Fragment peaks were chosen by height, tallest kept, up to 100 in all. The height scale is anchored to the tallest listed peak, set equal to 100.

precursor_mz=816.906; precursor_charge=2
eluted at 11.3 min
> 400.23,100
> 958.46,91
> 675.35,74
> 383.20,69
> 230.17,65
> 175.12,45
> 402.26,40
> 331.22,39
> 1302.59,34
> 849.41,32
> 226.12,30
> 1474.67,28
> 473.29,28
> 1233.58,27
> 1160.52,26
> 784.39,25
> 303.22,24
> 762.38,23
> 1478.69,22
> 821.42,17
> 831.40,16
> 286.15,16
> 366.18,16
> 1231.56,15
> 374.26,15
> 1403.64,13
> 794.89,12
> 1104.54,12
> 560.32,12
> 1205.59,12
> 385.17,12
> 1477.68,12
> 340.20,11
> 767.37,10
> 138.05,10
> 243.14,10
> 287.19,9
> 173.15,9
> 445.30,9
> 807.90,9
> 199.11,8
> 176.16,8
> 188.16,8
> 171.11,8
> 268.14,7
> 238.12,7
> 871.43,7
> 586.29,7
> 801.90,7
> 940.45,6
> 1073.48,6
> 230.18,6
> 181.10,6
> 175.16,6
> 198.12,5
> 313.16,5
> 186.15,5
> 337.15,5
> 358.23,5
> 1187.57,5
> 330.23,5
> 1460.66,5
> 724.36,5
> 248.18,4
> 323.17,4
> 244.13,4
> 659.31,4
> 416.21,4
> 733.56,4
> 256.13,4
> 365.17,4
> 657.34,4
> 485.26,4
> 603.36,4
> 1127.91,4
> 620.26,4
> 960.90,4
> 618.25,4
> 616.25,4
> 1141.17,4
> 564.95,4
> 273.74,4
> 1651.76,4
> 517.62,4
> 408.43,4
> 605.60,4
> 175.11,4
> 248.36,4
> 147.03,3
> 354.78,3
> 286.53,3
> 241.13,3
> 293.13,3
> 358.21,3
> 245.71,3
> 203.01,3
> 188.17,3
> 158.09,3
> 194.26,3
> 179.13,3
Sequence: [TMT6plex]-TAASDSSPTGEPQR (confidence 99%)
Modified residues: a TMT 6/10/11-plex tag on the N-terminus
Formula: C63[13C]4H110N19[15N]O27
Explained intensity: 73%
Bonds covered: 11 of 13
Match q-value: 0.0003
Protein match: Vacuolar fusion protein MON1 homolog (Mon1b, A0A8I6G3S1)
Protein positions: 79-92
Protein's organism: Rattus norvegicus
Measured neutral mass: 1631.797 Da
Peak assignments: 158.09 [y1-NH3], 171.11 [int. PT-CO], 175.12 [y1], 181.10 [int. PT-H2O], 198.12 [int. PQ-CO], 199.11 [int. PT], 226.12 [int. PQ], 230.17 [tag ion], 238.12 [int. PTG-H2O], 256.13 [int. PTG], 286.15 [y2-NH3], 303.22 [a1], 331.22 [b1], 374.26 [a2], 383.20 [y3-NH3], 385.17 [int. PTGE], 400.23 [y3], 402.26 [b2], 445.30 [a3], 473.29 [b3], 560.32 [b4], 586.29 [y5], 657.34 [b5-H2O], 675.35 [b5], 762.38 [b6], 767.37 [y7-NH3], 784.39 [y7], 807.90 [precursor-H2O 2+], 821.42 [a7], 831.40 [b7-H2O], 849.41 [b7], 871.43 [y8], 940.45 [y9-H2O], 958.46 [y9], 1073.48 [y10], 1104.54 [b10], 1160.52 [y11], 1205.59 [a11], 1231.56 [y12], 1233.58 [b11], 1302.59 [y13]

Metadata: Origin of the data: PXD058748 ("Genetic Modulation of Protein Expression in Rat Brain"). organism=Rattus norvegicus. Recorded for this sample: material: whole brain. The protease here was trypsin. Data were collected with HCD fragmentation on Orbitrap Fusion.